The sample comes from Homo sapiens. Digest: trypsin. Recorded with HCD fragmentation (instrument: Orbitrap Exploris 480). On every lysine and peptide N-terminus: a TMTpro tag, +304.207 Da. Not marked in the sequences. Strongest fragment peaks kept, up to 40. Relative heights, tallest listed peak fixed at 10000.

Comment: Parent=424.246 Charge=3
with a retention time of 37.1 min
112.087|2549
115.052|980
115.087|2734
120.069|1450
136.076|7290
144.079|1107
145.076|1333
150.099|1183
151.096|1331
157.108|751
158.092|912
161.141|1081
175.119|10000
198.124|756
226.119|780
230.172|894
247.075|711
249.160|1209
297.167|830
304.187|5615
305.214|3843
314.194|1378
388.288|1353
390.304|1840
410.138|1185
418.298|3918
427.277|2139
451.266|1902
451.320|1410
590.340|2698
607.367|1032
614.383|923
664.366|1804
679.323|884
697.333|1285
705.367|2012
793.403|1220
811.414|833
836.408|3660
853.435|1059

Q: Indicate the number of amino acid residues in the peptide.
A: Residue count: 7.

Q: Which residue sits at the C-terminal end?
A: It is arginine (R).

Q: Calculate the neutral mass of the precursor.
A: (m/z − 1.00728) × 3 = 1269.716 Da.

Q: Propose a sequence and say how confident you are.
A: IMDYIRR
Assignment confidence: good, 95%

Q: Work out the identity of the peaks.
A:
immonium R-NH3	112.087
immonium Y	136.076
y1-H2O	157.108
y1-NH3	158.092
y1	175.119
int(MD)	247.075
y4²⁺	304.187
intact tag	305.214
y2-NH3	314.194
a1	390.304
int(MDY)	410.138
b1	418.298
y3-NH3	427.277
y4-NH3	590.340
y4	607.367
b3	664.366
y5-NH3	705.367
y6-NH3	836.408
y6	853.435

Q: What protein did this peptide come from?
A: 5'-3' exoribonuclease 2 (XRN2, Q9H0D6), residues 208 to 214.

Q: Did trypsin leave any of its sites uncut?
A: The enzyme failed to cut after R6, giving a count of 1.

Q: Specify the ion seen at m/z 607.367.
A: m/z 607.367 is due to y4, that is, the last 4 residues (YIRR), charge 1+.